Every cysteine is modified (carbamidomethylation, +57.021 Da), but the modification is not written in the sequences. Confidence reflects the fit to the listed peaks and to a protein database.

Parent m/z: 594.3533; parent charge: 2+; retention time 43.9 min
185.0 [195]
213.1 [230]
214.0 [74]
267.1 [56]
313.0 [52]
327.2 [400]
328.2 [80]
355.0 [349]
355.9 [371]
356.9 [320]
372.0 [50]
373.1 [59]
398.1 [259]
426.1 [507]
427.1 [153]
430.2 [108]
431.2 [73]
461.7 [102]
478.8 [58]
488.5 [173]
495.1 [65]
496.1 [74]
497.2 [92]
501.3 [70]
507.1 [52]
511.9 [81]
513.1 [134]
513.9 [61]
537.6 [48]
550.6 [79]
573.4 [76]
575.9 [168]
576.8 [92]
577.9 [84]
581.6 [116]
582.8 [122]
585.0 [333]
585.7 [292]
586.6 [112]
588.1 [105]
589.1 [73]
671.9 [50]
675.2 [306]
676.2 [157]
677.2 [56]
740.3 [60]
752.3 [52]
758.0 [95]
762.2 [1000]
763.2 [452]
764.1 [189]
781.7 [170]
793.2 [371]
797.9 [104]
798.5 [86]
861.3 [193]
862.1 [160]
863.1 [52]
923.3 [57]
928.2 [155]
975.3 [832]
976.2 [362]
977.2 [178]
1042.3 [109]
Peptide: IVNVSSSAGLLK
Conf.: 99%
Next best: nothing close
PTMs: none | Precursor mass error: -0.1 ppm | Bonds covered: 10 of 11 | Measured neutral mass: 1186.692 Da | Order not fixed by the main ion series: L11-K12
Interpreted peaks: 185.0 a2+, 213.1 b2+, 327.2 b3+, 355.0 y3-H2O+, 373.1 y3+, 398.1 a4+, 426.1 b4+, 427.1 b4+ iso1, 430.2 y4+, 495.1 b5-H2O+, 496.1 b5-NH3+, 501.3 y5+, 513.1 b5+, 513.9 b5+ iso1, 537.6 y11++, 585.0 prec-H2O++, 588.1 y6+, 675.2 y7+, 676.2 y7+ iso1, 740.3 b8-H2O+, 762.2 y8+, 763.2 y8+ iso1, 861.3 y9+, 928.2 b10+, 975.3 y10+, 976.2 y10+ iso1

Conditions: Digestion: trypsin. Fragmentation was done with CID. Fragments were measured at unit resolution, so match them within 0.5 m/z.